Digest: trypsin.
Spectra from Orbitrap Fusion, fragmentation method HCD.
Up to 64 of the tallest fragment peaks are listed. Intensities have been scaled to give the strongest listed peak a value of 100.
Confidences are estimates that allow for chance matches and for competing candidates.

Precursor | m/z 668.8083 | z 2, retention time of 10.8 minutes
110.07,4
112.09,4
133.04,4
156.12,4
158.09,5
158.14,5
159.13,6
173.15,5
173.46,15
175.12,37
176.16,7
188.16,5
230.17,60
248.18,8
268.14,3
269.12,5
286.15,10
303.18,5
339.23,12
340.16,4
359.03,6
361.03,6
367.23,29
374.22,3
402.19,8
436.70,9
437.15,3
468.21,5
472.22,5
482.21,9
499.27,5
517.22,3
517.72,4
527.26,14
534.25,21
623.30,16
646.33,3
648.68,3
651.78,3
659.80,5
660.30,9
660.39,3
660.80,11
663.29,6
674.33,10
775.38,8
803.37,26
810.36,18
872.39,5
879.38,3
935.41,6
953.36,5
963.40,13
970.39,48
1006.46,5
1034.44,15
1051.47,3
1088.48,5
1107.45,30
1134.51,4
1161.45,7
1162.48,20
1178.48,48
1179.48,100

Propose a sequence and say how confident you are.
[TMT6plex]-HC[Carbamidomethyl]FEC[Carbamidomethyl]AQR
P(correct): 0.99
Also possible: none

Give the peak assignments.
110.07 -> imm(H); 112.09 -> imm(R-NH3); 133.04 -> imm(C(cam)); 158.09 -> y1-NH3; 175.12 -> y1; 230.17 -> whole tag; 286.15 -> y2-NH3; 303.18 -> y2; 339.23 -> a1; 367.23 -> b1; 374.22 -> y3; 402.19 -> b4 2+; 437.15 -> C[Carbamidomethyl]FE internal; 482.21 -> b5 2+; 499.27 -> a2; 517.22 -> y4-NH3; 517.72 -> b6 2+; 527.26 -> b2; 534.25 -> y4; 646.33 -> a3; 659.80 -> parent-H2O 2+; 660.30 -> parent-NH3 2+; 660.80 -> parent-NH3 2+ M+1; 663.29 -> y5; 674.33 -> b3; 775.38 -> a4; 803.37 -> b4; 810.36 -> y6; 935.41 -> a5; 953.36 -> y7-NH3; 963.40 -> b5; 970.39 -> y7; 1034.44 -> b6

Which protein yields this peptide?
Arf-GAP domain and FG repeat-containing protein 2 (AGFG2, O95081), residues 46 to 53.

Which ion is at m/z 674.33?
mz=674.33; ion=b3; description=the first 3 residues (HCF), charge 1+

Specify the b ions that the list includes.
b1, b2, b3, b4, b5 and b6.

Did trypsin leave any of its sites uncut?
No.